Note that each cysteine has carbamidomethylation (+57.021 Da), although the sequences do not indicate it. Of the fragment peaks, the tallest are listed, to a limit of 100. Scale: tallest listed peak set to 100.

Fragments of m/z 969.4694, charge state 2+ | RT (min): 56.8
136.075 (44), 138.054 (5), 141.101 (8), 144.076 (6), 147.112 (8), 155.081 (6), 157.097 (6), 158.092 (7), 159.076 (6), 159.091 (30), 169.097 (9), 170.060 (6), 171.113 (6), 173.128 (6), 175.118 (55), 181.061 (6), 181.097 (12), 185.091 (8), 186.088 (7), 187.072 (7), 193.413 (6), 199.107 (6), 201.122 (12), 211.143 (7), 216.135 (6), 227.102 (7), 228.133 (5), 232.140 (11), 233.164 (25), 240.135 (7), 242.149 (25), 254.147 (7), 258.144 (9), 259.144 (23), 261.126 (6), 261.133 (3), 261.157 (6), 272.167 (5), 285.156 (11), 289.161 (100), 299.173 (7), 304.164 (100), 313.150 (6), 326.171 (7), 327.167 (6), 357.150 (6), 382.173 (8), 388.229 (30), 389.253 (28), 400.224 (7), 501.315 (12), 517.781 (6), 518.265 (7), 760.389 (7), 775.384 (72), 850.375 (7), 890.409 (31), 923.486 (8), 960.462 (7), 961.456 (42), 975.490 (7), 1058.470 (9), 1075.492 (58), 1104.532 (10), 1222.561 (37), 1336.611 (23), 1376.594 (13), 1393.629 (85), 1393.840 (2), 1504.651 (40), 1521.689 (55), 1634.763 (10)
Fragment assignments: y(1) +R 175.118 | y(2) +G 232.140 | y(3) +G 289.161 | y(4) +V 388.229 | y(5) +L 501.315 | y(7) +NC 775.384 | y(8) +D 890.409 | y(9) +A 961.456 | y(10) +N 1075.492 | y(11) +F 1222.561 | y(12) +N 1336.611 | y(13) +G 1393.629 | y(14) +Q 1521.689 | y(15) +I 1634.763 | b(2) +VG 157.097 | b(3) +F 304.164 | y(1)-NH3 158.092 | y(10)-NH3 1058.470 | y(13)-NH3 1376.594 | y(14)-NH3 1504.651 | precursor-H2O++ 960.462 | int. AD-CO 159.076 | int. QG 186.088 | int. AD 187.072 | int. FI-CO 233.164 | int. IQ 242.149 | int. FI 261.157 | int. IQG 299.173
Sequence: VGFIQGNFNADNCLVGGR [99%]
Modifications: only the fixed ones
Chemical formula: C83H128N26O26S
Theoretical neutral mass: 1936.9214 Da
Precursor mass error: +1.5 ppm
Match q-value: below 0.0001
Protein: Selenoprotein O (PTTT1_LOCUS21081, A0A8J9X4F9)
Position in protein: 110-127
Protein's organism: Phaeodactylum tricornutum
Observed mass: 1936.924 Da

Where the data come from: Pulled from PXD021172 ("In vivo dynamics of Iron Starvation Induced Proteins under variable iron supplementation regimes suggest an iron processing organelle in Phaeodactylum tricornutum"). Sampled organism(s): Phaeodactylum tricornutum. Experimental condition: material: cells. Enzyme: trypsin. Run on Q Exactive Plus.